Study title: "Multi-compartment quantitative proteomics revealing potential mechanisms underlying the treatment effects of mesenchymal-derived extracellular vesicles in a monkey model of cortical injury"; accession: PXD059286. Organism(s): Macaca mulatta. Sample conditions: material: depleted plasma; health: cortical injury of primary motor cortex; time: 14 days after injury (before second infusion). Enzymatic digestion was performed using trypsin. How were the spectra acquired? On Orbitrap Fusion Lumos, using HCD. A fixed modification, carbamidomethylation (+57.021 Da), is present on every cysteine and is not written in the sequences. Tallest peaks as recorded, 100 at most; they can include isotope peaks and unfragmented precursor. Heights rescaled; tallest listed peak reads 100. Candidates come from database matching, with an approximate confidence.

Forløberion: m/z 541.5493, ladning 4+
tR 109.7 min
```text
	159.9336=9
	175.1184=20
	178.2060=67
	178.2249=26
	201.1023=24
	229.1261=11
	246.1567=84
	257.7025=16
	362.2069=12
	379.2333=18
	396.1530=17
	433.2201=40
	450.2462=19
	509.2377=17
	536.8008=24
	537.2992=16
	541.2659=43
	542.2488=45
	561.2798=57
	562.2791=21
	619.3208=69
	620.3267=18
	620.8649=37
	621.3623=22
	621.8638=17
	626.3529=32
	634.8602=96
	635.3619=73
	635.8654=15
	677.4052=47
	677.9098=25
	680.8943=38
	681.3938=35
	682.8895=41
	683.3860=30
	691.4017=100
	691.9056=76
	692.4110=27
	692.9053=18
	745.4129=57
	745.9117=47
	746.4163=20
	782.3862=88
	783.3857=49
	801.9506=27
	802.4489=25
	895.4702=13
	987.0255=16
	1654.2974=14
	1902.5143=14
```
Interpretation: RFEQLELRPVLYN(-nh3)YLAR (prob. 70%)
Ions assigned: 175.12 is y1, 246.16 is y2, 433.22 is b3, 536.80 is b8^2, 537.30 is b8^2 M+1, 561.28 is b4, 562.28 is b4 M+1, 619.32 is y5, 620.33 is y5 M+1, 626.35 is b10-NH3^2, 634.86 is b10^2, 635.36 is b10^2 M+1, 635.87 is b10^2 M+2, 680.89 is y11^2, 681.39 is y11^2 M+1, 682.89 is b11-NH3^2, 683.39 is b11-NH3^2 M+1, 691.40 is b11^2, 691.91 is b11^2 M+1, 692.41 is b11^2 M+2, 745.41 is y12^2, 745.91 is y12^2 M+1, 746.42 is y12^2 M+2, 782.39 is y6, 783.39 is y6 M+1, 801.95 is y13^2, 802.45 is y13^2 M+1, 895.47 is y7